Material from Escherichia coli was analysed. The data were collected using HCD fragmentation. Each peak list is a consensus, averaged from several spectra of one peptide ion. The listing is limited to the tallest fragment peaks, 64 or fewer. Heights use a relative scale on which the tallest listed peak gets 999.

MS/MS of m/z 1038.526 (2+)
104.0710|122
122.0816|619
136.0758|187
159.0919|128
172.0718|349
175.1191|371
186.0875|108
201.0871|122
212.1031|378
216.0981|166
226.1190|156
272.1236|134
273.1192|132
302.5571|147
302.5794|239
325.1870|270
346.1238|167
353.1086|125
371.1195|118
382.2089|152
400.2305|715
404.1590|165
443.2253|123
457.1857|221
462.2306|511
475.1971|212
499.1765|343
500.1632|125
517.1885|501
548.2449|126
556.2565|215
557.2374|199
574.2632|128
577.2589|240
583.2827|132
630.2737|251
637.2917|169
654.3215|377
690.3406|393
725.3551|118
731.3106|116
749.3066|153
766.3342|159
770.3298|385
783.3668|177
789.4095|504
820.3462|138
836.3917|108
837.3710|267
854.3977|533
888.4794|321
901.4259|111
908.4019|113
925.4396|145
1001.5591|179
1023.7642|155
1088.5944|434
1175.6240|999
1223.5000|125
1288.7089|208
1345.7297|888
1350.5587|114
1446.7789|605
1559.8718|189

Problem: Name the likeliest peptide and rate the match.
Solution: [Carbamyl]-QTDELTGLSSLVVLDSAER
Est. probability: 0.99

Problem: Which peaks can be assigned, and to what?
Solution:
ion	m/z
y1	175.1191
y4	462.2306
y5	577.2589
y6	690.3406
y7	789.4095
y8	888.4794
y9	1001.5591
y10	1088.5944
y11	1175.6240
y12	1288.7089
y13	1345.7297
y14	1446.7789
y15	1559.8718
b1	172.0718
b2	273.1192
b4	517.1885
b5	630.2737
b8	901.4259
b3-NH3	371.1195
b4-H2O	499.1765
b4-NH3	500.1632
b7-H2O	770.3298
internal AE	201.0871
internal TDE	346.1238

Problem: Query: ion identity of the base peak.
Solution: What appears at m/z 1175.6240 is y11, namely the last 11 residues (SSLVVLDSAER), charge 1+.

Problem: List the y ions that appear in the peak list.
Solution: y1, y4, y5, y6, y7, y8, y9, y10, y11, y12, y13, y14 and y15.

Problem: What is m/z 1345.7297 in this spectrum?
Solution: The ion at m/z 1345.7297 is y13, corresponding to the last 13 residues (GLSSLVVLDSAER), charge 1+.